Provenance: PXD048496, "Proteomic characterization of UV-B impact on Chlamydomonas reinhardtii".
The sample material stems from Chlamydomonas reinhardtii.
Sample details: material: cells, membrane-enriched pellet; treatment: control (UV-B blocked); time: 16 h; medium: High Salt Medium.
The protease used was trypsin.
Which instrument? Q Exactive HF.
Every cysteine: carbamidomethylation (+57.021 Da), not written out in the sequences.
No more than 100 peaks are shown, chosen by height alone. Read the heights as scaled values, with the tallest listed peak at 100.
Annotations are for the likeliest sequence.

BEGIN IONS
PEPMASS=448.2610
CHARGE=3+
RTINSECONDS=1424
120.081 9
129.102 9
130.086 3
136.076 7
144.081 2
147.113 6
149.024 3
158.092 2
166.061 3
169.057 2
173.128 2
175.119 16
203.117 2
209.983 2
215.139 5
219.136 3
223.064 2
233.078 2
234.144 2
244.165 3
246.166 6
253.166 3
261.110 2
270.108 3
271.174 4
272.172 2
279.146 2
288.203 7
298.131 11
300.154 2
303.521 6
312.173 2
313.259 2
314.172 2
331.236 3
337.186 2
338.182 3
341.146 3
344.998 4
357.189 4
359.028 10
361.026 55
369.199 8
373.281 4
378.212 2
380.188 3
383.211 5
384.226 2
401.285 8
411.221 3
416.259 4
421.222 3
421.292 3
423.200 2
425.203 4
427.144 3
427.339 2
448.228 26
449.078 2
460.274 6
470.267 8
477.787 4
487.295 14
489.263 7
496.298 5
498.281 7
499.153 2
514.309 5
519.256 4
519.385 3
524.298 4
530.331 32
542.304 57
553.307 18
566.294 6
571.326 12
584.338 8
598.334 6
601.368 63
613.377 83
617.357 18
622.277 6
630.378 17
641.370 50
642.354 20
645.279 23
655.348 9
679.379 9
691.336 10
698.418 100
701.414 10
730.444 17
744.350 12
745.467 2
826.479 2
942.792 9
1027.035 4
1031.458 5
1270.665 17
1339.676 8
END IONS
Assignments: 147.113 (y1), 331.236 (y3), 460.274 (y4), 630.378 (y6), 701.414 (y7), 357.189 (b3), 470.267 (b4), 571.326 (b5), 642.354 (b6), 542.304 (b11^2+), 129.102 (y1-18), 130.086 (y1-17), 378.212 (y8-17^2+), 553.307 (b5-18)
Assignment: AREITAAGIEALK [0.99]
Molecular formula: C58H103N17O19
Explained intensity: 17%
Bond coverage: 9 of 12
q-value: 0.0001
Stretches of unproven order: A1-E3, G8-I9
Likely interfering peptide: IRNTGVPAELLR [z=3] - 175.119 (y1), 288.203 (y2), 401.285 (y3), 530.331 (y4), 601.368 (y5), 641.370 (b6), 698.418 (y6)